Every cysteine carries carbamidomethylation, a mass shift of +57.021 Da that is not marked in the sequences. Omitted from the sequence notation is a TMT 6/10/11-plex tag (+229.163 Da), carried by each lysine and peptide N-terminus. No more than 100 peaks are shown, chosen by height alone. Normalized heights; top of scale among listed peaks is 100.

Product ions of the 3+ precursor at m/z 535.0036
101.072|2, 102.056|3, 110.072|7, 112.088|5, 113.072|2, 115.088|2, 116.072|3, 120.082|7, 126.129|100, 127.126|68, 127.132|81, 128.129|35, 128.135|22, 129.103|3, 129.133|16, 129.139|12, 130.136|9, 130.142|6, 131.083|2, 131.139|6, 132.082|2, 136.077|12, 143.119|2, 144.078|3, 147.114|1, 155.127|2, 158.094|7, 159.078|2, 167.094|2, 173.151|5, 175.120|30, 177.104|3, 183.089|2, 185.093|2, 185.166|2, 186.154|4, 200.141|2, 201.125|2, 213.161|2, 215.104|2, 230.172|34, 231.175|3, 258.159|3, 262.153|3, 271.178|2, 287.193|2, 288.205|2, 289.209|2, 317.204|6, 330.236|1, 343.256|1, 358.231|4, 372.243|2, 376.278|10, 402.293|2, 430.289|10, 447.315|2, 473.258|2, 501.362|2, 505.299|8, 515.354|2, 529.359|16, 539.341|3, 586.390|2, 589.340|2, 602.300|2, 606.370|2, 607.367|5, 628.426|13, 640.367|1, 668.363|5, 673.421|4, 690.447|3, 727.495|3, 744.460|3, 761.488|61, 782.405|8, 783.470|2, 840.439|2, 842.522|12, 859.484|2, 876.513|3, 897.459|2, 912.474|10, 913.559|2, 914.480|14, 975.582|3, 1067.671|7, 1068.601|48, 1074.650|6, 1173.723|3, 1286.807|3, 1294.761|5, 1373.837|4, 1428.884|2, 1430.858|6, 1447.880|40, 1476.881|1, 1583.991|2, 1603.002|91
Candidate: SLVVVDASAKR
Est. probability: 99%
Other candidates: none close
Modifications: only the fixed ones
Molecular formula: C65[13C]8H129N17[15N]2O20
Monoisotopic mass: 1601.9870 Da
Mass error: +1.2 ppm
Matched intensity: 70%
From protein: Malic enzyme (NAD-binding) (maeA, Q0K6Z3)
Location: 764-774
Organism: Cupriavidus necator
Neutral mass: 1601.989 Da
Termini: one end was not made by the enzyme
Residues whose order the peaks leave open: S8-K10
Peak identities: y1 +R 175.120 | y4 +SAK 690.447 | y5 +A 761.488 | y6 +D 876.513 | y7 +V 975.582 | y8 +V 1074.650 | y9 +V 1173.723 | y10 +L 1286.807 | b1 +S 317.204 | b2 +L 430.289 | b3 +V 529.359 | b4 +V 628.426 | b5 +V 727.495 | b6 +D 842.522 | b7 +A 913.559 | b10 +SAK 1428.884 | y1-NH3 158.094 | y2-NH3 515.354 | y3-NH3 586.390 | y4-NH3 673.421 | y5-NH3 744.460 | y5-H2O^2 372.243 | y6-NH3 859.484 | a1 289.209 | a2 402.293 | a3 501.362 | prec 1603.002 | imm R-NH3 112.088 | cleaved tag 230.172 | reporter ion 126.129 | reporter ion 127.126 | reporter ion 127.132 | reporter ion 128.129 | reporter ion 128.135 | reporter ion 129.133 | reporter ion 129.139 | reporter ion 130.136 | reporter ion 130.142 | reporter ion 131.139 | cleaved tag M+1 231.175

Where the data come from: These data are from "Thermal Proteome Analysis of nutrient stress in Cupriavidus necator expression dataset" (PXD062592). The sample comes from Cupriavidus necator H16. Recorded for this sample: strain: H16; material: cells. Proteolysis: trypsin. Acquisition instrument: Q Exactive. The peak lists were processed by MaxQuant, which moves fragments of known charge to their 1+ m/z.